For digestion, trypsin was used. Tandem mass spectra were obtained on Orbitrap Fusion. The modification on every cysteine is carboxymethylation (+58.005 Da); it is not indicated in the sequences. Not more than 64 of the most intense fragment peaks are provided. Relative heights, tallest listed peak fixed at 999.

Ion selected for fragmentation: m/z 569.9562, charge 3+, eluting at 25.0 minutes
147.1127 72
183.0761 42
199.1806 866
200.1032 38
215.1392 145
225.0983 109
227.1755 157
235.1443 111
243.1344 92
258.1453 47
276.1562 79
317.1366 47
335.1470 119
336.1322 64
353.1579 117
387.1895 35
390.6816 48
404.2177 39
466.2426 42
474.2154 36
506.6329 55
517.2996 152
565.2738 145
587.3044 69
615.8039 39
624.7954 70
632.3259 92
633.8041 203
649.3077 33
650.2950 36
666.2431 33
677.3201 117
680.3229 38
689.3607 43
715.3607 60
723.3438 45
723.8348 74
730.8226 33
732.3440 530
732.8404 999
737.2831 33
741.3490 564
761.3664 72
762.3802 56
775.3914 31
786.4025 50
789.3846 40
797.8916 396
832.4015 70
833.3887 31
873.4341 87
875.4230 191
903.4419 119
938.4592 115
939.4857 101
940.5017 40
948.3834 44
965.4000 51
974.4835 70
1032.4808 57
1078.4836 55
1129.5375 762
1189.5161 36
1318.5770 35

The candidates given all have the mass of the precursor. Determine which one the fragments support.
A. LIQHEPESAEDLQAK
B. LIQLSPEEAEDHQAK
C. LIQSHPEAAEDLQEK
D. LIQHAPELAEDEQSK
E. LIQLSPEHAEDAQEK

Candidate C: LIQSHPEAAEDLQEK.

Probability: 99%
Identified fragments: 147.1127 (y1); 276.1562 (y2); 404.2177 (y3); 517.2996 (y4); 632.3259 (y5); 761.3664 (y6); 832.4015 (y7); 903.4419 (y8); 1032.4808 (y9); 1129.5375 (y10); 565.2738 (y10^2); 633.8041 (y11^2); 677.3201 (y12^2); 741.3490 (y13^2); 797.8916 (y14^2); 227.1755 (b2); 258.1453 (y2-H2O); 387.1895 (y3-NH3); 624.7954 (y11-H2O^2); 732.3440 (y13-H2O^2); 732.8404 (y13-NH3^2); 789.3846 (y14-NH3^2); 199.1806 (a2); 225.0983 (int(SH)); 335.1470 (int(QSH-H2O)); 353.1579 (int(QSH)); 466.2426 (int(IQSH))